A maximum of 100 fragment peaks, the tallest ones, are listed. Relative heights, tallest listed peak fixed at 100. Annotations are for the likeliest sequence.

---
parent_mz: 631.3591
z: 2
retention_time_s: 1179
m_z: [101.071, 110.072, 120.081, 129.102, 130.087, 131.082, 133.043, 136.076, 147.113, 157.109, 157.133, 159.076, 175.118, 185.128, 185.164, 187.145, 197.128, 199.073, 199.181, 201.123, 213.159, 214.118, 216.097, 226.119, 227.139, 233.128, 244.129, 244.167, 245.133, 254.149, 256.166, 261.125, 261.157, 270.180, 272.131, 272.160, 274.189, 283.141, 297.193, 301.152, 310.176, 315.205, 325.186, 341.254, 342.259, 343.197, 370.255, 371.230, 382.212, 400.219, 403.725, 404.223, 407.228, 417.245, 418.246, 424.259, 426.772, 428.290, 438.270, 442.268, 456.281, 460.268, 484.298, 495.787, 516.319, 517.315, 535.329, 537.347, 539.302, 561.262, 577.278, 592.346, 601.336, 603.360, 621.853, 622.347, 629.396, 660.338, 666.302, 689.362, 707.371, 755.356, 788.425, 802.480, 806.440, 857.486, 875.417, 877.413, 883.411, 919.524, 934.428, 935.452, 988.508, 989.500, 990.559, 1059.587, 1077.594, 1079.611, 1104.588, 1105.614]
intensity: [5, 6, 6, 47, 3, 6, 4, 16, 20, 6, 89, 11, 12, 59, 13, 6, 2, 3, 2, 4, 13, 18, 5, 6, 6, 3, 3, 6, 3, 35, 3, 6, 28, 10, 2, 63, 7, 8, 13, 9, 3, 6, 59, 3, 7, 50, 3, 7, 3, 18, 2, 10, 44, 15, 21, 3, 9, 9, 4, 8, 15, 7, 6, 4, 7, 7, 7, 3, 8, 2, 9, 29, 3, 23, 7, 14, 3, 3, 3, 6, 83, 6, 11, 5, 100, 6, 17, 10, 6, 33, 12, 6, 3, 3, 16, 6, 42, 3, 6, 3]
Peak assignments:
y1+ +K	147.11
y2+ +Y	310.18
y3+ +P	407.23
y4+ +K	535.33
y5+ +G	592.35
y6+ +N[Deamidated]	707.37
y7+ +V	806.44
y7++	403.73
y8+ +I	919.52
y8++	460.27
y9+ +A	990.56
y9++	495.79
y10+ +S	1077.59
y10++	539.30
b2+ +AL	185.13
b3+ +S	272.16
b4+ +A	343.20
b5+ +I	456.28
y1-H2O+	129.10
y1-NH3+	130.09
y4-H2O+	517.32
y10-H2O+	1059.59
b3-H2O+	254.15
b4-H2O+	325.19
b5-H2O+	438.27
a2+	157.13
a3+	244.17
a4+	315.21
internal SA-CO	131.08
internal SA	159.08
internal IV-CO	185.16
internal LS	201.12
internal IV	213.16
internal PY-CO	233.13
internal PY	261.13
internal N[Deamidated]GK	301.15
internal SAIV	371.23
internal VN[Deamidated]GK	400.22
Y immonium	136.08
Sequence: ALSAIVN[Deamidated]GKPYK - firm, 99%
Modified residues: deamidation on N7
Backbone bonds with an ion: 10 of 11
Source protein: Acyl-CoA synthetase short-chain family member 3, mitochondrial (ACSS3, Q9H6R3)
Protein positions: 654-665
Protein's organism: Homo sapiens
Stretches of unproven order: A1-L2

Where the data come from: The analysed material came from Homo sapiens. Experimental condition: run type: fraction series; strain: Hep3B; material: cells; health: hepatocellular carcinoma; method: Q Exactive, data-dependent LC-MS/MS; fraction: fraction 5. How were the ions fragmented? By HCD.